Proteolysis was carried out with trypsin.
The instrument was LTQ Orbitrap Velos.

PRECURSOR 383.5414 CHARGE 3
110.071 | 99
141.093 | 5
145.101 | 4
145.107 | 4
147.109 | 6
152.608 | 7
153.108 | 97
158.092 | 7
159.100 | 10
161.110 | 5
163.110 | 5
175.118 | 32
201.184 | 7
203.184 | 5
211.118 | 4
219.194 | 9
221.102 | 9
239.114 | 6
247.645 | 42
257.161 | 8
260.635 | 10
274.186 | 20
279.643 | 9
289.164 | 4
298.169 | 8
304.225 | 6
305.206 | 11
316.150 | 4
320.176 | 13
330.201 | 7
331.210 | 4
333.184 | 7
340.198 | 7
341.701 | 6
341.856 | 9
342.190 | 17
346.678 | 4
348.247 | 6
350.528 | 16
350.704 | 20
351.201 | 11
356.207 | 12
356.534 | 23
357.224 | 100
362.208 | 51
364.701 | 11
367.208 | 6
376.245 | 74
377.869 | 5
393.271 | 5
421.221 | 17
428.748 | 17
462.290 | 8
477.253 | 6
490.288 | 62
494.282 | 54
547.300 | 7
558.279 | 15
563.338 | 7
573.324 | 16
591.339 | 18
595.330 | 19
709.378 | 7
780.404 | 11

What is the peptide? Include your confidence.
1. (+304.21)-ANTHM(+15.99)VR, 99%

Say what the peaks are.
357.224 (y3-CH4SO+) | 110.071 (H immonium) | 376.245 (b1+) | 490.288 (b2+) | 494.282 (y4-CH4SO+) | 362.208 (precursor-CH4SO+++) | 247.645 (y4-CH4SO++) | 175.118 (y1+) | 274.186 (y2+) | 595.330 (y5-CH4SO+) | 591.339 (b3+) | 421.221 (y3+) | 573.324 (b3-H2O+) | 558.279 (y4+) | 364.701 (b4++) | 279.643 (y4++) | 257.161 (y2-NH3+) | 158.092 (y1-NH3+) | 563.338 (a3+) | 377.869 (precursor-NH3+++)

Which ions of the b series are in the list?
b1, b2, b3 and b4.

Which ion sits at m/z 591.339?
The peak at m/z 591.339 is the ion b3+, which here means the first 3 residues (ANT), charge 1+.

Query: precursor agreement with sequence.
With a calculated m/z of 383.5431, the error comes to -4.4 ppm.